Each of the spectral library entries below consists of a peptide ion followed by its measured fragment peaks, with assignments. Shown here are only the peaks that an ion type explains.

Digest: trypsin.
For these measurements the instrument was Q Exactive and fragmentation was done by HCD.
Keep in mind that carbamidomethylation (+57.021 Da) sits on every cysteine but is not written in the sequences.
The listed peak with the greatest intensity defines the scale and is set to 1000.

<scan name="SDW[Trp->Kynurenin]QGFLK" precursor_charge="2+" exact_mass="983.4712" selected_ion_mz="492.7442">
<mz_values>84.04 84.08 86.10 88.04 101.07 120.08 129.10 130.09 147.11 159.09 175.07 186.09 203.07 242.19 260.20 306.11 333.16 407.26 464.29 575.32 592.34 765.39 782.42</mz_values>
<intensity_values>66 392 1000 87 89 507 430 264 557 54 358 48 385 43 185 39 43 42 228 116 171 96 75</intensity_values>
<ann>"imm. Q-NH3" "imm. K-NH3" "imm. L/I" "imm. D" "imm. Q" "imm. F" "y1-H2O" "y1-NH3" "y1" "imm. W" "a2" "int. QG" "b2" "y2-H2O" "y2" "int. DW[Trp->Kynurenin]" "int. QGF" "y3" "y4" "y5-NH3" "y5" "y6-NH3" "y6"</ann>
</scan>
Est. probability: 90%

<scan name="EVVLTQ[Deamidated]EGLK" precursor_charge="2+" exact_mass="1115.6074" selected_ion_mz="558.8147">
<mz_values>84.04 84.08 86.10 102.06 129.10 130.09 147.11 185.16 187.14 197.13 201.12 211.11 213.09 213.16 215.14 229.12 231.10 241.08 259.09 260.20 310.18 317.22 328.19 446.26 575.30 676.35 789.43 888.50</mz_values>
<intensity_values>110 149 1000 164 231 89 173 132 29 37 590 81 26 79 331 282 34 28 29 113 75 97 53 78 86 338 259 189</intensity_values>
<ann>"imm. E-H2O" "imm. K-NH3" "imm. L/I" "a1" "y1-H2O" "y1-NH3" "y1" "int. VL-CO" "int. LT-CO" "int. LT-H2O" "a2" "b2-H2O" "int. TQ[Deamidated]-H2O" "int. VL" "int. LT" "b2" "int. TQ[Deamidated]" "int. Q[Deamidated]E-H2O" "int. Q[Deamidated]E" "y2" "b3-H2O" "y3" "b3" "y4" "y5" "y6" "y7" "y8"</ann>
</scan>
Est. probability: 99%